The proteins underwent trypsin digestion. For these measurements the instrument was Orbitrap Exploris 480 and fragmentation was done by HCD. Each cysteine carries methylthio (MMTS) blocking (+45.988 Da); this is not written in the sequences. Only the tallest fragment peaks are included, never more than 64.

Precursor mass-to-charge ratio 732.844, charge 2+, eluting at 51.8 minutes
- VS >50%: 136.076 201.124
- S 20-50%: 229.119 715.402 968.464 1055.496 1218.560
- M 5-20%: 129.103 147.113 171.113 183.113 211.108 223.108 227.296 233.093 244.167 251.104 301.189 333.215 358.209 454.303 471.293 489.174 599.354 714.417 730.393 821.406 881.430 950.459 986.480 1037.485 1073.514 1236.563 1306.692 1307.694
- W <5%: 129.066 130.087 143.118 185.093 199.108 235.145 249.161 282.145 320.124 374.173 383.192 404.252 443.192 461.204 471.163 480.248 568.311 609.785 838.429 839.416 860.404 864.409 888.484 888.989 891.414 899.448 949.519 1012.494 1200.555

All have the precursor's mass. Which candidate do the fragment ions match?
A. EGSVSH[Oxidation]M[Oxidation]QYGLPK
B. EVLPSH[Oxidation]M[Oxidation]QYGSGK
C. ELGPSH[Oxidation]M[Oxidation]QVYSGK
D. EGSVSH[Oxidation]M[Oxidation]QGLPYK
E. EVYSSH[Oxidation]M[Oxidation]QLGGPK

Which one? E, EVYSSH[Oxidation]M[Oxidation]QLGGPK.

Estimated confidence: 0.90
Labelled peaks: 129.10 -> y1-H2O, 130.09 -> y1-NH3, 136.08 -> imm(Y), 143.12 -> LG-CO internal, 147.11 -> y1, 171.11 -> LG internal, 201.12 -> a2, 211.11 -> b2-H2O, 223.11 -> YS-CO internal, 229.12 -> b2, 233.09 -> YS-H2O internal, 244.17 -> y2, 251.10 -> YS internal, 301.19 -> y3, 358.21 -> y4, 374.17 -> b3-H2O, 461.20 -> b4-H2O, 471.29 -> y5, 599.35 -> y6, 609.79 -> y11-H2O++, 899.45 -> y8, 968.46 -> y9-H2O, 986.48 -> y9, 1055.50 -> y10-H2O, 1073.51 -> y10, 1218.56 -> y11-H2O, 1236.56 -> y11